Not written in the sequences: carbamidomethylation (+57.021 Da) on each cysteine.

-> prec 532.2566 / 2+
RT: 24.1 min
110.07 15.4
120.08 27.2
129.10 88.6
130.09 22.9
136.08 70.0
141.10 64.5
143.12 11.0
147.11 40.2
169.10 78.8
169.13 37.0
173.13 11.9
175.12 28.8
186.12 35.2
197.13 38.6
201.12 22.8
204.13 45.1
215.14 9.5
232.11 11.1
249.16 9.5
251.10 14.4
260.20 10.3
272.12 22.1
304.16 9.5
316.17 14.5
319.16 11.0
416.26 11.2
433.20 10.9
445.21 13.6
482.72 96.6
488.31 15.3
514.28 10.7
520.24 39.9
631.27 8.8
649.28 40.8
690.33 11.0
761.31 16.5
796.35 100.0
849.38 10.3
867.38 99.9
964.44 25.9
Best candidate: VPAFESNDGK
Match probability: 0.99
Mods: none | Molecular formula: C46H70N12O17 | Theoretical neutral mass: 1062.4982 Da | Explained intensity: 75% | Cleavages seen: 9 of 9 | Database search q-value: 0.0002 | Taxon: Tenebrio molitor | Order taken from the database: none
Peak identities: 147.11: y1 +K, 204.13: y2 +G, 319.16: y3 +D, 433.20: y4 +N, 520.24: y5 +S, 649.28: y6 +E, 796.35: y7 +F, 867.38: y8 +A, 964.44: y9 +P, 482.72: y9++, 197.13: b2 +VP, 129.10: y1-H2O, 130.09: y1-NH3, 186.12: y2-H2O, 631.27: y6-H2O, 169.13: a2, 141.10: int(PA-CO), 169.10: int(PA), 316.17: int(PAF), 445.21: int(PAFE), 120.08: imm. F

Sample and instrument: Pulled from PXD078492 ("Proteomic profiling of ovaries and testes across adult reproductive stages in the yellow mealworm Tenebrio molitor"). Sample: Tenebrio molitor. The study profiles the proteomes of adult yellow mealworm gonads to follow reproductive ageing. Ovaries and testes were taken from one eclosion cohort at 1, 20 and 50 days after eclosion: newly emerged adults, peak oviposition and post-peak. Recorded for this sample: material: ovary; time: 1 days post-eclosion. The digest was prepared with trypsin. Spectra were recorded on Q Exactive HF using HCD fragmentation.